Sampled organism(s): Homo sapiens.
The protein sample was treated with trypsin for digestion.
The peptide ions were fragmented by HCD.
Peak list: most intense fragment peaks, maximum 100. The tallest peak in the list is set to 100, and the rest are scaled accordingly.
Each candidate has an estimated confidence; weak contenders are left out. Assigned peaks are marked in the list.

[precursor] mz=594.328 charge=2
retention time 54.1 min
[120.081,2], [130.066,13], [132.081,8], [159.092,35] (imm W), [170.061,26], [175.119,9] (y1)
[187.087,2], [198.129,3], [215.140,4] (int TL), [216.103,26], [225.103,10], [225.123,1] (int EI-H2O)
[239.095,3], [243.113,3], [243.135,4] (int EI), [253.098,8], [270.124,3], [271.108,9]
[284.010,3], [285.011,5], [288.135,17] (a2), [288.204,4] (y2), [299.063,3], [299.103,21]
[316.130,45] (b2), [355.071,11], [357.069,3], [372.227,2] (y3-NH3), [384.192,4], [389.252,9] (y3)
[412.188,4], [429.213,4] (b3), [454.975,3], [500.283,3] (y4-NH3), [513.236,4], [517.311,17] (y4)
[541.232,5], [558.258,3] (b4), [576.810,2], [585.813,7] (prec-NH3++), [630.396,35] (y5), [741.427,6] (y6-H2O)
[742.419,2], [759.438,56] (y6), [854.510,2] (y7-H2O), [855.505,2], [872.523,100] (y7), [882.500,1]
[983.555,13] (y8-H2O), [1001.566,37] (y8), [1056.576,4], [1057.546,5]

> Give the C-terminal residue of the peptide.
Arginine (R).

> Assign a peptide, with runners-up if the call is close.
WEIELQTLR
Assignment confidence: 99%
Alternatives: none in contention